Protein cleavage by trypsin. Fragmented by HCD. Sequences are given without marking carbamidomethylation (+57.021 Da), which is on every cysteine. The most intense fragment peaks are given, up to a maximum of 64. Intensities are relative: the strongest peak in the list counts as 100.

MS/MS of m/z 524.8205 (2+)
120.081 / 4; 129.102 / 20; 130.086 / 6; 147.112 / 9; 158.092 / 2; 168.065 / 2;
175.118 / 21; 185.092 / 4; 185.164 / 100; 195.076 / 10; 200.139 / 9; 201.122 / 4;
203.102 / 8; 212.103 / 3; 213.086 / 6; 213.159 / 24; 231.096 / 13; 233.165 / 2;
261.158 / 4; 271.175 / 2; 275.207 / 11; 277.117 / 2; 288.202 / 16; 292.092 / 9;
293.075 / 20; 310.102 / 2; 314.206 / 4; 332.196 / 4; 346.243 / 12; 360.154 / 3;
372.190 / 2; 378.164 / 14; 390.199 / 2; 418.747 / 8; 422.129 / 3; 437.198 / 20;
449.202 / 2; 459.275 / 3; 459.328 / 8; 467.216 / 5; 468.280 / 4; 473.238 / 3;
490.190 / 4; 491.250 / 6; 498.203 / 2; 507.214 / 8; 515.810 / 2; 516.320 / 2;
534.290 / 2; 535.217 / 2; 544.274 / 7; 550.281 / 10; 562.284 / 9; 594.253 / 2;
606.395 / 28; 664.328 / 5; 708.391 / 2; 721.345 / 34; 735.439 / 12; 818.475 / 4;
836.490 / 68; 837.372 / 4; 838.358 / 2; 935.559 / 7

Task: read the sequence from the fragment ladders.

With m/z 524.8205 and charge 2+, the precursor has a neutral mass of 1047.626 Da.

y ladder, read from the C-terminal end, beginning with water plus a proton (19.018):
y1 147.112: +128.094 = K
y2 275.207: +128.095 = K
y3 346.243: +71.036 = A
y4 459.328: +113.085 = L/I
y5 606.395: +147.067 = F
y6 735.439: +129.044 = E
y7 836.490: +101.051 = T
y8 935.559: +99.069 = V
Intact peptide (MH+) less the final y ion: 113.07 = L/I

Reading from the N-terminal end, the b series starts at a proton (1.007):
b2 213.159: +212.152 = a mass that would fit L/I + V
b3 314.206: +101.047 = T

The matched peptide is LVTEFLAKK, calculated mass 1047.633 Da. Note that the steps do not separate L from I.

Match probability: 99%
Annotation:
- 120.08: immonium F
- 129.10: y1-H2O
- 130.09: y1-NH3
- 147.11: y1
- 185.16: a2
- 200.14: int AK
- 201.12: int VT
- 203.10: int TE-CO
- 213.09: int TE-H2O
- 213.16: b2
- 231.10: int TE
- 233.17: int FL-CO
- 261.16: int FL
- 275.21: y2
- 277.12: int EF
- 314.21: b3
- 332.20: int FLA
- 346.24: y3
- 360.15: int TEF-H2O
- 372.19: int EFL-H2O
- 378.16: int TEF
- 390.20: int EFL
- 418.75: y7(2+)
- 459.28: y8-H2O(2+)
- 459.33: y4
- 468.28: y8(2+)
- 491.25: int TEFL
- 606.40: y5
- 735.44: y6
- 818.48: y7-H2O
- 836.49: y7
- 935.56: y8